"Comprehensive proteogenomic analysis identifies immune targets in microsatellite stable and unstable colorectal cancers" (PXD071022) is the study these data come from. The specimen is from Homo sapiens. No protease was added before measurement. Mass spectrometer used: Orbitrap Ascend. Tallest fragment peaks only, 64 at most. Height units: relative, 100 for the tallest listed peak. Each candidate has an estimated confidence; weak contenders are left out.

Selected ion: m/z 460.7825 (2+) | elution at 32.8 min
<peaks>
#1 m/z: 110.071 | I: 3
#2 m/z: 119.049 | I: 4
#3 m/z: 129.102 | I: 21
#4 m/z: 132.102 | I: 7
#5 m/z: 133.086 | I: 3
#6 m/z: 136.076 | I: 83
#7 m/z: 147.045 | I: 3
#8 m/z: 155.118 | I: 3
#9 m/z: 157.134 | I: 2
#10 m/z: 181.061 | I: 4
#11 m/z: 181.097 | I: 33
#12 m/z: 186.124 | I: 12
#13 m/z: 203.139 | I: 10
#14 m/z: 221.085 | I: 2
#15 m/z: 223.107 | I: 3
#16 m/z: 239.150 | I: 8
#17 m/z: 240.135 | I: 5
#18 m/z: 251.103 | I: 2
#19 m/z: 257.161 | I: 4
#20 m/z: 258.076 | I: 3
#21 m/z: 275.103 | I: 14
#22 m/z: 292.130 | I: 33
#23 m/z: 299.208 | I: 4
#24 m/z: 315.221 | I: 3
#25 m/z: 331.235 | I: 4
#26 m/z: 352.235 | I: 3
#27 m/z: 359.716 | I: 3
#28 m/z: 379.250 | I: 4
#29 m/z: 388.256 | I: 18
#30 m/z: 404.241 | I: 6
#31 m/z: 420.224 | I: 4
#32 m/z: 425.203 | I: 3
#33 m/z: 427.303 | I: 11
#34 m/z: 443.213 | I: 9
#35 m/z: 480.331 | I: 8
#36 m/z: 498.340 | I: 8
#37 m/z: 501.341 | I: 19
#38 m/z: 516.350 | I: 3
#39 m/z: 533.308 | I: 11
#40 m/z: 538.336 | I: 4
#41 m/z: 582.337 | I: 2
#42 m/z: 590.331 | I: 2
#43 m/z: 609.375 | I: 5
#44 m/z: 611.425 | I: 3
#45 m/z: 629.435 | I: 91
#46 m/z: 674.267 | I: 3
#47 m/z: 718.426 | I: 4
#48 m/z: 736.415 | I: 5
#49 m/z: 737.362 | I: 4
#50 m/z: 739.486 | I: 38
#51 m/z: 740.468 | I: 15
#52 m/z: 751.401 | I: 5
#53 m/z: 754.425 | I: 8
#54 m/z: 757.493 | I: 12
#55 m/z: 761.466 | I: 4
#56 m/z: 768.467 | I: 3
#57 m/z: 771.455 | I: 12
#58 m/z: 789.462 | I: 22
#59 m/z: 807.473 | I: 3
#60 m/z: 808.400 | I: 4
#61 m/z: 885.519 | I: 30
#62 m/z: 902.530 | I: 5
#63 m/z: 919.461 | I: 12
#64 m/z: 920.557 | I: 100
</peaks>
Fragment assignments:
132.102 y1
136.076 imm Y
186.124 internal GK
203.139 y2
257.161 internal QK
275.103 b2-NH3
292.130 b2
299.208 internal KIG
315.221 y6^2+
331.235 y3
359.716 b6^2+
379.250 y7^2+
388.256 y4
420.224 b3
427.303 internal KIGK
501.341 y5
533.308 b4
590.331 b5
629.435 y6
718.426 b6
740.468 y7-NH3
757.493 y7
761.466 a7
771.455 b7-H2O
789.462 b7
920.557 precursor
Top candidate: YQKIGKAL [99%]
Chemical formula: C43H73N11O11; Precursor mass error: +1.5 ppm; Matched intensity: 65%; Bond coverage: 7 of 7; Precursor neutral mass: 919.550 Da; Order taken from the database: none